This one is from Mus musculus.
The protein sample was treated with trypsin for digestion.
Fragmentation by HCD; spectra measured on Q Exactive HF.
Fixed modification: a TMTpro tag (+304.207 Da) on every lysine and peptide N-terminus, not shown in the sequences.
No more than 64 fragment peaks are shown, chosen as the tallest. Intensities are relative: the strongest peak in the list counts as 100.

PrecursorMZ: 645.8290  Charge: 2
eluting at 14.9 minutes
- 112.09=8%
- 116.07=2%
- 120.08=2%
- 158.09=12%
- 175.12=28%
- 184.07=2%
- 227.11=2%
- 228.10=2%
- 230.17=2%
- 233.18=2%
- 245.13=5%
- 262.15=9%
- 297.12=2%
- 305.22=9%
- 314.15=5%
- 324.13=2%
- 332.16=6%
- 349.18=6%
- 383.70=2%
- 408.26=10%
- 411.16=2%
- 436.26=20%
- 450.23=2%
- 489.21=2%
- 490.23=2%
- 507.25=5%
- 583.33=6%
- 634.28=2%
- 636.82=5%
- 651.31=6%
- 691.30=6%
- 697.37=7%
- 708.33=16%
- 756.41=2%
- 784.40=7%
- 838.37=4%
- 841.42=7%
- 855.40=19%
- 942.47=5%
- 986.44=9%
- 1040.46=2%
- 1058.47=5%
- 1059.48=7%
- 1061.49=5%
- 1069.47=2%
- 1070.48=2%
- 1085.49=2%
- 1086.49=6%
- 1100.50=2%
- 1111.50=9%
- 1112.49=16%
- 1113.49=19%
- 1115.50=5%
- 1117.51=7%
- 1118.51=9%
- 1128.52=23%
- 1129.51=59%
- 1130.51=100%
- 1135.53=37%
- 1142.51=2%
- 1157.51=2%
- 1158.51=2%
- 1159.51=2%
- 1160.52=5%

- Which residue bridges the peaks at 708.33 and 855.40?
  A gap of 147.07 fits phenylalanine (F), residue mass 147.07.

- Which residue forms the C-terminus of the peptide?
  R, arginine.

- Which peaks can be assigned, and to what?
  175.12 y1; 262.15 y2; 349.18 y3; 450.23 y4; 507.25 y5; 651.31 y7; 708.33 y8; 855.40 y9; 436.26 b1; 583.33 b2; 697.37 b4; 784.40 b5; 841.42 b6; 942.47 b7; 158.09 y1-NH3; 245.13 y2-NH3; 332.16 y3-NH3; 490.23 y5-NH3; 634.28 y7-NH3; 691.30 y8-NH3; 838.37 y9-NH3; 408.26 a1; 756.41 a5; 636.82 prec-H2O 2+; 112.09 imm(R-NH3); 120.08 imm(F); 305.22 cleaved tag

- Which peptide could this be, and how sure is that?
  MFGGSGTSSR
Confidence in the match: high
Next best: nothing close

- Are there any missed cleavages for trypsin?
  There are none.